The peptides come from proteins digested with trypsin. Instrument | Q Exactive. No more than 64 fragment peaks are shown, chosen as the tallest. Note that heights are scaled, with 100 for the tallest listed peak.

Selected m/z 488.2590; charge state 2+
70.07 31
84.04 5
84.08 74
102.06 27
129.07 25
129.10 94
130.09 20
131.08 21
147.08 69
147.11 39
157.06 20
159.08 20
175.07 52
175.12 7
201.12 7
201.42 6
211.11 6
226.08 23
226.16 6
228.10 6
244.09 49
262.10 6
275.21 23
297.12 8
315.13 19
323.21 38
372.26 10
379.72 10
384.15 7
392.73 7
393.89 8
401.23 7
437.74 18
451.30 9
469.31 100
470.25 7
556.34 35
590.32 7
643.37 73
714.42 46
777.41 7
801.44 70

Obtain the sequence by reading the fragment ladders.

The precursor has m/z 488.2590 and charge 2+, which gives a neutral mass of 974.503 Da.

y ladder, read from the C-terminal end, beginning with water plus a proton (19.018):
y1 147.11: +128.09 = K
y2 275.21: +128.10 = K
y3 372.26: +97.05 = P
y4 469.31: +97.05 = P
y5 556.34: +87.03 = S
y6 643.37: +87.03 = S
y7 714.42: +71.05 = A
y8 801.44: +87.02 = S
End of the y ladder to MH+: 174.07 = maybe S + S

b series read N-terminus first; origin at a proton (1.007):
b2 175.07: +174.06 = maybe S + S
b3 262.10: +87.03 = S

From these steps alone: <gap 174.06>SASSPPKK.

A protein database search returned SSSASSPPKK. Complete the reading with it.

174.06 = SS (calculated 174.064)
The whole peptide comes to 974.503 Da, against 974.503 measured.

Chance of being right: 0.99
Peak identities: y1 147.11; y2 275.21; y3 372.26; y4 469.31; y5 556.34; y6 643.37; y7 714.42; y8 801.44; y8(2+) 401.23; b2 175.07; b3 262.10; y1-H2O 129.10; y1-NH3 130.09; y4-H2O 451.30; b2-H2O 157.06; b3-H2O 244.09; b4-H2O 315.13; a2 147.08; internal-SA-CO 131.08; internal-SA 159.08; internal-PK 226.16; internal-PPK 323.21; immonium P 70.07; immonium K-NH3 84.08